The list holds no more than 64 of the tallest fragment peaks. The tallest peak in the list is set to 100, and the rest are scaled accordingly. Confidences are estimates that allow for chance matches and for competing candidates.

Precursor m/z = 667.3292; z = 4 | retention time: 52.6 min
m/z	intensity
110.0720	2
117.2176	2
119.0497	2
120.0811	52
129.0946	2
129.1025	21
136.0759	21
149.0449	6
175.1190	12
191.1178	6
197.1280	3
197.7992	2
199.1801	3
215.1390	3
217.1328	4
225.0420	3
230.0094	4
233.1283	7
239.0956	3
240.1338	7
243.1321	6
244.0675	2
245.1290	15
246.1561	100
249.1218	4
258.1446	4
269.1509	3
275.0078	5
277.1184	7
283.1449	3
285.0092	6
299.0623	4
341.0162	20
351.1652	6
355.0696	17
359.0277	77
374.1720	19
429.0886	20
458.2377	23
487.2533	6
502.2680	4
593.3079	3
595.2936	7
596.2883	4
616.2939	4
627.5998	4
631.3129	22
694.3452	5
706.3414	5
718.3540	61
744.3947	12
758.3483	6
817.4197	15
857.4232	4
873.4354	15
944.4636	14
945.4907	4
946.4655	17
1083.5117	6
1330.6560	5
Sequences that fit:
#1 KEPFELEAFYTNLHEVPYPDAR with an M+1 precursor, 90%
Source protein: Heat shock 70 kDa protein 4L (HSPA4L, O95757)
Organism: Homo sapiens
Measured neutral mass: 2665.288 Da (M+1 peak)
Order not shown by the fragments: K1-E2, P3-F4, F9-Y10, T11-L13, P17-Y18, P19-D20
Labelled peaks: 110.0720 is imm. H, 120.0811 is imm. F, 136.0759 is imm. Y, 175.1190 is y1, 197.1280 is int(VP), 215.1390 is int(EL-28), 217.1328 is int(PF-28), 240.1338 is b2-18, 243.1321 is int(EL), 245.1290 is int(PF), 246.1561 is y2, 249.1218 is int(FE-28), 258.1446 is b2, 277.1184 is int(FE), 351.1652 is y6-17(2+), 374.1720 is int(EPF), 458.2377 is y4, 487.2533 is int(PFEL), 502.2680 is b4, 616.2939 is int(PFELE), 631.3129 is b5, 706.3414 is y12(2+), 718.3540 is y6, 744.3947 is b6, 817.4197 is y7, 873.4354 is b7, 944.4636 is b8, 946.4655 is y8, 1083.5117 is y9

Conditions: The sample material stems from Homo sapiens. The proteins had been digested by trypsin. Tandem mass spectra were obtained by HCD.